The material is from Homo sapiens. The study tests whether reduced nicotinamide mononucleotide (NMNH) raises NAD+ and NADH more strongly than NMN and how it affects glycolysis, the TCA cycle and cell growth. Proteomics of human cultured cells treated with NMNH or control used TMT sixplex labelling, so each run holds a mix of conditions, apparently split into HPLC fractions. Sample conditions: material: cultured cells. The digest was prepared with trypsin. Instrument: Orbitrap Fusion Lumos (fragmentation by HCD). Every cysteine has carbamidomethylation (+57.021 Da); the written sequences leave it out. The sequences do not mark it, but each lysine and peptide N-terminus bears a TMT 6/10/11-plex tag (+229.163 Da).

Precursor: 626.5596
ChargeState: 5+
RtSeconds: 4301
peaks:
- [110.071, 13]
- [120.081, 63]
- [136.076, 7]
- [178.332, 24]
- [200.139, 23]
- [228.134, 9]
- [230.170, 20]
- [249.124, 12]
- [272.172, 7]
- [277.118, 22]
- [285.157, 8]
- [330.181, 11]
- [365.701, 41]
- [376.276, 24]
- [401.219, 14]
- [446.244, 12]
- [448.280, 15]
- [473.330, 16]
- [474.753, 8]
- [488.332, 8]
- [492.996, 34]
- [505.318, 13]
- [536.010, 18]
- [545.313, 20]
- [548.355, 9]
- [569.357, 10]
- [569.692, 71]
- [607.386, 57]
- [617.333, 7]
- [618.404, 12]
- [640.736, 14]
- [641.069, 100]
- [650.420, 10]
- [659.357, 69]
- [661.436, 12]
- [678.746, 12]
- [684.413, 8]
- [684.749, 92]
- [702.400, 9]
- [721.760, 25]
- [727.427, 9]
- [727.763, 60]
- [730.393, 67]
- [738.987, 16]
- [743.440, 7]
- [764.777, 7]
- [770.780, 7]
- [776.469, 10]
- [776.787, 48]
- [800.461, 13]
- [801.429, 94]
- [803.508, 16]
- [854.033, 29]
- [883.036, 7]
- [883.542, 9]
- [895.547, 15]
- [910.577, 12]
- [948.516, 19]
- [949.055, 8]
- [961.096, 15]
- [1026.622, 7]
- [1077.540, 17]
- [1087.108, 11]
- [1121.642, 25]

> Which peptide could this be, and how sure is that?
ESVNAAFEMTLTEGSKLEKK - confident

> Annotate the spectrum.
641.07  y11^3+
801.43  b6
684.75  y12^3+
569.69  y9^3+
659.36  b4
730.39  b5
120.08  immonium F
727.76  y13^3+
607.39  y10^3+
776.79  y14^3+
493.00  y7^3+
854.03  y9^2+
376.28  y1
277.12  int. FE
230.17  tag ion
545.31  b3
536.01  y8^3+
1077.54  b8
803.51  y8^2+
738.99  y7^2+
961.10  y11^2+
800.46  y15^3+
249.12  int. FE-CO
446.24  b2
910.58  y10^2+
702.40  a5
285.16  int. VNA
488.33  y4^2+
1026.62  y12^2+

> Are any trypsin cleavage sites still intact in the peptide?
2, C-terminal to K16 and K19.

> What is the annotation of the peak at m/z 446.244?
The ion b2 gives the peak at m/z 446.244; it corresponds to the first 2 residues (ES), charge 1+.

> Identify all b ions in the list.
b2, b3, b4, b5, b6 and b8.

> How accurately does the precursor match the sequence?
The calculated m/z equals 626.5595; accordingly, the error equals +0.2 ppm.